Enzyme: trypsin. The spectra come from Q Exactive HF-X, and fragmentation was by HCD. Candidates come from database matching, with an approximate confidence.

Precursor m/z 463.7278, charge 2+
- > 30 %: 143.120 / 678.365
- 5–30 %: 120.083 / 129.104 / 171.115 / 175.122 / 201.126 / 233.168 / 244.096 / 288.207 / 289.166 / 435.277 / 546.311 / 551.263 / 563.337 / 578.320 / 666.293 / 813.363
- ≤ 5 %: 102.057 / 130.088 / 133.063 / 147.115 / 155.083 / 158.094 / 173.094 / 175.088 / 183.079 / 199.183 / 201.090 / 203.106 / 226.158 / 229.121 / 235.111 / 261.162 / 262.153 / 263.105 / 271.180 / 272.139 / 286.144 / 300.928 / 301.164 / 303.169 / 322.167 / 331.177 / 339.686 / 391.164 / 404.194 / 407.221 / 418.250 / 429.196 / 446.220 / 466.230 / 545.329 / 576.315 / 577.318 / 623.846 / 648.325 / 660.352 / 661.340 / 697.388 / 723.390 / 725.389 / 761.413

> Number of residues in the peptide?
7 amino acid residues.

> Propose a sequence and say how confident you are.
  IFDFDNR, 99%

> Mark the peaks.
y1 175.122, y2 289.166, y3 404.194, y4 551.263, y5 666.293, y6 813.363, b2 261.162, y1-NH3 158.094, y2-NH3 272.139, a2 233.168, imm F 120.083

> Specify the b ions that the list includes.
b2.

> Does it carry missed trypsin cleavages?
None were missed.

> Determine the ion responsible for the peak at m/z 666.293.
What appears at m/z 666.293 is y5, namely the last 5 residues (DFDNR), charge 1+.